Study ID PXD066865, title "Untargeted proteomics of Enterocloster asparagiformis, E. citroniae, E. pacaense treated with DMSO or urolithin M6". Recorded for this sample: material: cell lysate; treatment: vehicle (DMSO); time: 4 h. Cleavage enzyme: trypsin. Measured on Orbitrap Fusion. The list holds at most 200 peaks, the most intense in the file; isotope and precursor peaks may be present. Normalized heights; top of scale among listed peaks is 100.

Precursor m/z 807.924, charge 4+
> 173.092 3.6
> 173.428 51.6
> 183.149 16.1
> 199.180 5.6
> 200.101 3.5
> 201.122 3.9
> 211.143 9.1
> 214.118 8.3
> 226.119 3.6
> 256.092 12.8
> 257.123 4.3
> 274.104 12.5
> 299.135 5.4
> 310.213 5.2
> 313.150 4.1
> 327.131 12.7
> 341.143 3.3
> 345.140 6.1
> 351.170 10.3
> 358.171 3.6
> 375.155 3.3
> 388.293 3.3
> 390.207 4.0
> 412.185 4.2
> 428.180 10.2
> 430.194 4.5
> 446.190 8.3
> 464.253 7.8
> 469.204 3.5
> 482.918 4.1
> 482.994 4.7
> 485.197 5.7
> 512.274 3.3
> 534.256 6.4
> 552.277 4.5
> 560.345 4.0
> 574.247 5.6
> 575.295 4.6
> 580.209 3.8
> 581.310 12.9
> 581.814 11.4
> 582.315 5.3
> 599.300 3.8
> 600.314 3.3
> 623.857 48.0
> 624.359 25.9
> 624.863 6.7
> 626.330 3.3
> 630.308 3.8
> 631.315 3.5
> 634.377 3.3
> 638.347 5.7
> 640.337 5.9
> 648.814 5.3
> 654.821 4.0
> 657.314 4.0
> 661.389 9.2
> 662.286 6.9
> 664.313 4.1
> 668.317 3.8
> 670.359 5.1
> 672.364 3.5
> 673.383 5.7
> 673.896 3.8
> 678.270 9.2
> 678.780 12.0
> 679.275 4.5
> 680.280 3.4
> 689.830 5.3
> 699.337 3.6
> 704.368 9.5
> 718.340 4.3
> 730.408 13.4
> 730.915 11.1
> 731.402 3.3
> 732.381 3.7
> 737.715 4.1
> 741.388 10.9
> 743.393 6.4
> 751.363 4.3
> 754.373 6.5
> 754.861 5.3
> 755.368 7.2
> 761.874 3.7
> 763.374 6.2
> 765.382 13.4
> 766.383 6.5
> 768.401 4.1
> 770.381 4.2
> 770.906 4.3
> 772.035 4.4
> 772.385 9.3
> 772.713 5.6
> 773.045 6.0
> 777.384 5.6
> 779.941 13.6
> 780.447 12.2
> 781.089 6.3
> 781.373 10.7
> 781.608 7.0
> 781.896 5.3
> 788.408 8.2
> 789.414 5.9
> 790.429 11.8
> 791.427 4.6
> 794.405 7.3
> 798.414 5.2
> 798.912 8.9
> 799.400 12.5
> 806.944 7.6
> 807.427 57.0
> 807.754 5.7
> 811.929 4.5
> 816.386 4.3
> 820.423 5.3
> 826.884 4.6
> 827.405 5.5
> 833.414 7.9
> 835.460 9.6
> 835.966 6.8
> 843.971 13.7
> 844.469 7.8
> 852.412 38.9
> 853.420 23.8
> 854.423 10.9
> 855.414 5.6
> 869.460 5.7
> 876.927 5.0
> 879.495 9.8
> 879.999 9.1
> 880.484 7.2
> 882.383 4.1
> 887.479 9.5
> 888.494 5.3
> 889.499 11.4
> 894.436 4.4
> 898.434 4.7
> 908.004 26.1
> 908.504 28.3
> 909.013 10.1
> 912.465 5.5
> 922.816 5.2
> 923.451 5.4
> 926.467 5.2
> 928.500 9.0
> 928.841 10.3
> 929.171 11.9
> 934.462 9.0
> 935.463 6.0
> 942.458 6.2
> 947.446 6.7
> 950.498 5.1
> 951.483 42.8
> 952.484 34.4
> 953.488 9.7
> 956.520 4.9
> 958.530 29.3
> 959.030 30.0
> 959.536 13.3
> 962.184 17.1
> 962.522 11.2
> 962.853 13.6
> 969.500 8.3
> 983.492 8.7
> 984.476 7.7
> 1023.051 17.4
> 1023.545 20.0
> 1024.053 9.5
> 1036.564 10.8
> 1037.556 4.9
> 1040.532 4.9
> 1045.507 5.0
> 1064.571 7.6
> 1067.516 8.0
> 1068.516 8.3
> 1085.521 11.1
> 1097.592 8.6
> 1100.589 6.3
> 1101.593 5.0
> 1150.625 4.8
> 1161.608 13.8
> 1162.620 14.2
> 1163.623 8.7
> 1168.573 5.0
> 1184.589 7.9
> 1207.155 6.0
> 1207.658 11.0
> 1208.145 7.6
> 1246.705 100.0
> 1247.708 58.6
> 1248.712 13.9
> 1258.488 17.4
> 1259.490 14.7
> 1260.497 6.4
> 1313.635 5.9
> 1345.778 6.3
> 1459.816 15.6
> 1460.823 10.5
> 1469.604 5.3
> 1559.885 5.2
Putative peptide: GDTATGANKPATVETGAQVNVPLFVETGDKIK (confident, 99%)
Mods: none; Chemical formula: C140H230N38O49; Calculated monoisotopic mass: 3227.6674 Da; Intensity explained: 48%; Bond coverage: 22 of 31; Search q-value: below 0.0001; From protein: Elongation factor P (efp, C0D2Z5); Protein positions: 142-173; Species: [Clostridium] asparagiforme; Observed mass: 3227.667 Da; Order not fixed by the main ion series: G1-T3, G6-A7, N8-K9, P10-A11, P22-L23, G28-D29, K30-K32
Assignments: y11 (1246.71) | y11 M+1 (1247.71) | y11++ (623.86) | y18++ M+1 (959.03) | y18++ (958.53) | y17++ M+1 (908.50) | y17++ (908.00) | y11++ M+1 (624.36) | y19++ M+1 (1023.55) | y19++ (1023.05) | y28+++ (962.18) | internal PL-CO (183.15) | y13 (1459.82) | y11 M+2 (1248.71) | y15++ (843.97) | y28+++ M+2 (962.85) | y14++ (779.94) | y13++ (730.41) | y18++ M+2 (959.54) | b3-H2O (256.09) | b4-H2O (327.13) | b3 (274.10) | y14++ M+1 (780.45) | y27+++ M+2 (929.17) | y7 (790.43) | y8 (889.50) | y28+++ M+1 (962.52) | y13++ M+1 (730.92) | b12 (1085.52) | y23++ M+1 (1207.66) | y9 (1036.56) | y13 M+1 (1460.82) | y27+++ M+1 (928.84) | b5-H2O (428.18) | y17++ M+2 (909.01) | y16++ (879.50) | y15-NH3++ (835.46) | y19++ M+2 (1024.05) | y6 (661.39) | internal PL (211.14) | y16++ M+1 (880.00) | y27+++ (928.50) | b5 (446.19) | b12-H2O M+1 (1068.52) | b12-H2O (1067.52) | b13 (1184.59) | y15++ M+1 (844.47) | b11 (984.48) | y15-NH3++ M+1 (835.97) | y11++ M+2 (624.86) | b12-H2O++ (534.26) | y12 (1345.78) | b20++ (942.46) | b4 (345.14) | y23++ (1207.16) | b14 (1313.64) | y12++ (673.38) | b6-H2O (485.20) | b7 (574.25) | b14-NH3++ (648.81) | internal VPL (310.21) | b19-NH3++ (876.93) | y7 M+1 (791.43) | internal GAQ (257.12) | b9 (816.39) | b14++ (657.31) | y5 (560.35) | internal TV (201.12) | internal PATVET (599.30) | internal TGAQ (358.17) | internal TA (173.09) | b15-NH3++ (699.34) | internal AQ (200.10) | y3 (388.29)
Apparently also in the isolation window: AAASESYGYNEDPIVSSDVIGM(ox)K, charge 3, m/z 807.04; its peaks: b3 (214.12) | y3 (351.17) | b5 (430.19) | y4 (464.25) | y7 (765.38) | y8 (852.41) | y9 (951.48) | y10 (1064.57) | b12 (1258.49)